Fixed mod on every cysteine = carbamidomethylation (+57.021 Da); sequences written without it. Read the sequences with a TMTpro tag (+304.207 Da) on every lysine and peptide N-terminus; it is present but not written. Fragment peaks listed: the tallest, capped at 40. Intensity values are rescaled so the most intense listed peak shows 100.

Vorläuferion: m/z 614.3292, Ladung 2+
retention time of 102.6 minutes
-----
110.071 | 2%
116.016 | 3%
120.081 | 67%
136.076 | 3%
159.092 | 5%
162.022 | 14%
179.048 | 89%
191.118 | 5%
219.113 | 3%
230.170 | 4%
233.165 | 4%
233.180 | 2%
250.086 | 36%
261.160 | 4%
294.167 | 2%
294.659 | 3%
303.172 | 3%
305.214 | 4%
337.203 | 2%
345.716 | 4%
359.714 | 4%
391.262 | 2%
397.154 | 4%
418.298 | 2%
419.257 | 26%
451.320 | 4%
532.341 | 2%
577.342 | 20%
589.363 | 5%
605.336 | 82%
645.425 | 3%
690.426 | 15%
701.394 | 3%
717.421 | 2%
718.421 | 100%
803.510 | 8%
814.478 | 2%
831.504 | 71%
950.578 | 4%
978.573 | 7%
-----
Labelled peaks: 120.081 -> immonium F, 159.092 -> immonium W, 179.048 -> y1, 191.118 -> int(FA-CO), 219.113 -> int(FA), 233.165 -> int(LF-CO), 250.086 -> y2, 261.160 -> int(LF), 305.214 -> intact tag, 391.262 -> a1, 397.154 -> y3, 419.257 -> b1, 577.342 -> a2, 605.336 -> b2, 690.426 -> a3, 701.394 -> b3-NH3, 718.421 -> b3, 803.510 -> a4, 814.478 -> b4-NH3, 831.504 -> b4, 950.578 -> a5, 978.573 -> b5
Assignment: NWLLFAC
Posterior probability: 99%
Alternatives: none close
Modified residues: only the fixed ones
Neutral mass: 1226.644 Da
Cleavage: one end was not made by the enzyme
Residues the ladder does not order: none

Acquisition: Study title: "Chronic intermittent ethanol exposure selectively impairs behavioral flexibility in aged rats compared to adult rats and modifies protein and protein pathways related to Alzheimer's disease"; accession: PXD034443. The sample under study is from Rattus norvegicus. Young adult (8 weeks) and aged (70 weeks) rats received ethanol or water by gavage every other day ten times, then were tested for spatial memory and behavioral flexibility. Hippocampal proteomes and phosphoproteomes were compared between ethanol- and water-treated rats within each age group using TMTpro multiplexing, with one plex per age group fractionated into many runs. Experimental condition: material: hippocampus; time: young adult (8 weeks old at start); tmt mix: ethanol gavage and water gavage rats; fraction: 20. Cleaved with trypsin. The spectra were recorded on Q Exactive HF.